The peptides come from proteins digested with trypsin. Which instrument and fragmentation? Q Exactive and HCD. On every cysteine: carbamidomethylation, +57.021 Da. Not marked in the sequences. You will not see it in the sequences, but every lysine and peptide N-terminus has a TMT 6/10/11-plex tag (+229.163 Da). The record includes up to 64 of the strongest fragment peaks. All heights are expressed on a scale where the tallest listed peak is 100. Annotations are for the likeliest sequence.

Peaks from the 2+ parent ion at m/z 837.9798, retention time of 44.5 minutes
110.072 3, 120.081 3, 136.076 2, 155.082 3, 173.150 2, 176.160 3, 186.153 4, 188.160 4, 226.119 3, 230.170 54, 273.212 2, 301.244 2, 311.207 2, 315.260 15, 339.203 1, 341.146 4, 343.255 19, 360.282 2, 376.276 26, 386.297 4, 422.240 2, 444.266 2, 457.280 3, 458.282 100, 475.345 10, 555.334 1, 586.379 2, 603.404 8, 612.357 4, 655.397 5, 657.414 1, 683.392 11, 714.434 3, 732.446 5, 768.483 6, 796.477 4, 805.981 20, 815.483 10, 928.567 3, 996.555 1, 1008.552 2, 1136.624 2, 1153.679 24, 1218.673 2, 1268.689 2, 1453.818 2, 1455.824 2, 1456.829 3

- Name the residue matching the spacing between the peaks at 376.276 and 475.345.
  The residue mass of valine (V) is 99.068, which matches the gap of 99.069.

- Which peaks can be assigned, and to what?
  y1 +K = 376.28 | y2 +V = 475.35 | y3 +Q = 603.40 | y4 +E = 732.45 | b1 +L = 343.26 | b2 +D = 458.28 | b3 +P = 555.33 | b4 +G = 612.36 | b5 +A = 683.39 | b6 +I = 796.48 | y3-NH3 = 586.38 | y4-H2O = 714.43 | y5-CH4SO = 815.48 | y6-CH4SO = 928.57 | y9-CH4SO = 1153.68 | b8-CH4SO = 1008.55 | a1 = 315.26 | a5 = 655.40 | a6 = 768.48 | prec-CH4SO²⁺ = 805.98 | internal PG = 155.08 | internal PGA = 226.12 | internal PGAI = 339.20 | internal DPGA = 341.15 | cleaved tag = 230.17

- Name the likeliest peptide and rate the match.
  LDPGAIM[Oxidation]EQVK
Probability correct: 99%